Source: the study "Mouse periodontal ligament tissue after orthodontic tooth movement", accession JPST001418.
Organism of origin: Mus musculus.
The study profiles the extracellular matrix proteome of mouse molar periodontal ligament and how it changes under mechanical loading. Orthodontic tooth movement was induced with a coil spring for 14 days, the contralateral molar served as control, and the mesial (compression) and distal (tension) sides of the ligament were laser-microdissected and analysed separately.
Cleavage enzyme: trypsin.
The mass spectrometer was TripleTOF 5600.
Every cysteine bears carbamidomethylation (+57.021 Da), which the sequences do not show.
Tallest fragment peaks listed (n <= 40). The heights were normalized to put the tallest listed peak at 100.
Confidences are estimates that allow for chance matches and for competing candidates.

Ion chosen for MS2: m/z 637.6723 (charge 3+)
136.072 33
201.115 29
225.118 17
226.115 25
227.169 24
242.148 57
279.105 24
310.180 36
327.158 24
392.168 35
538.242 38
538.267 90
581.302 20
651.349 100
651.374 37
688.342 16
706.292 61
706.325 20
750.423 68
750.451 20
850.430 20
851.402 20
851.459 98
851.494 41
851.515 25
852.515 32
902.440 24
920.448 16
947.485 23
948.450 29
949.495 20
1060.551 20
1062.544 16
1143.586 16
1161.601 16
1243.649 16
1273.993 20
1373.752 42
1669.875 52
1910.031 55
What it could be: {"LQPQTTYDITVLPMYK": 0.90}
Elemental formula: C88H139N19O26S
Calculated monoisotopic mass: 1909.9859 Da
Mass error: +4.8 ppm
Backbone bonds with an ion: 6 of 15
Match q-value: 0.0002
Explained peaks: 242.148 b2; 310.180 y2; 392.168 internal PMY; 538.267 y4; 651.349 y5; 750.423 y6; 851.459 y7; 1060.551 b9; 1062.544 y9-NH3; 1143.586 b10-H2O; 1161.601 b10; 1243.649 b11-NH3; 1373.752 b12; 1669.875 y14